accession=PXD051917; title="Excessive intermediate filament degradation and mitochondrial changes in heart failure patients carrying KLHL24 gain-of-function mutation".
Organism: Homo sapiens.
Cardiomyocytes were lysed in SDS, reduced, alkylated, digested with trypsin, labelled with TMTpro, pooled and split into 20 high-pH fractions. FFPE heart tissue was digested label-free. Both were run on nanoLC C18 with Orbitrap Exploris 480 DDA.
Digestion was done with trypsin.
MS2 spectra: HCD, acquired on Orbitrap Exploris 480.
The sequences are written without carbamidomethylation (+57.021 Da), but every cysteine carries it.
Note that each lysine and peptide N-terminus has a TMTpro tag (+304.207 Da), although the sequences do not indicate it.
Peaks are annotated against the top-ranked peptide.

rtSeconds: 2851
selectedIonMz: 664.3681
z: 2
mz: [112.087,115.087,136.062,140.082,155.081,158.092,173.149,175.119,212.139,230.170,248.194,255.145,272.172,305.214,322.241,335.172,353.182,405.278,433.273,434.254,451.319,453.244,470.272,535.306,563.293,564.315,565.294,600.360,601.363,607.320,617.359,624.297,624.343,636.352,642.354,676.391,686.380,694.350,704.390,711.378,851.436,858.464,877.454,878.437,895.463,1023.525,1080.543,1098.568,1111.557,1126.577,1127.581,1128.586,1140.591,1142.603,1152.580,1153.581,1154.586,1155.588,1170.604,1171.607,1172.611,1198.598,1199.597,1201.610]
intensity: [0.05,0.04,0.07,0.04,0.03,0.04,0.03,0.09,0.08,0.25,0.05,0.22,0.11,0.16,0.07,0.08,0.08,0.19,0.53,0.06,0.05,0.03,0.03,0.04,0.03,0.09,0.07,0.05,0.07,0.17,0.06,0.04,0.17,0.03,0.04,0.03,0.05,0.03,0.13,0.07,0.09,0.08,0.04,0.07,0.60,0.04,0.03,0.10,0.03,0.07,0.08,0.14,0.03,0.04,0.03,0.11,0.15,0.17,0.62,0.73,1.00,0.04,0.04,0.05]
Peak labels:
- y1 +R, 175.119
- y2 +P, 272.172
- y4 +PT, 470.272
- y6 +PG, 624.343
- y7 +S, 711.378
- y9 +PS, 895.463
- b1 +Q, 433.273
- b3 +PS, 617.359
- b4 +S, 704.390
- b6 +PG, 858.464
- y1-NH3, 158.092
- y2-NH3, 255.145
- y4-NH3, 453.244
- y6-NH3, 607.320
- y7-NH3, 694.350
- y9-H2O, 877.454
- y9-NH3, 878.437
- b4-H2O, 686.380
- a1, 405.278
- a4, 676.391
- internal-PGPT, 353.182
- imm. R-NH3, 112.087
- cleaved tag, 305.214
Candidate sequences: {"QPSSPGPTPR": "99%"}
Formula: C51[13C]7H95N15[15N]2O18
Calculated monoisotopic mass: 1326.7217 Da
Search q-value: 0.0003
Precursor neutral mass: 1326.722 Da
Order not fixed by the main ion series: P2-S3, P5-G6, P7-T8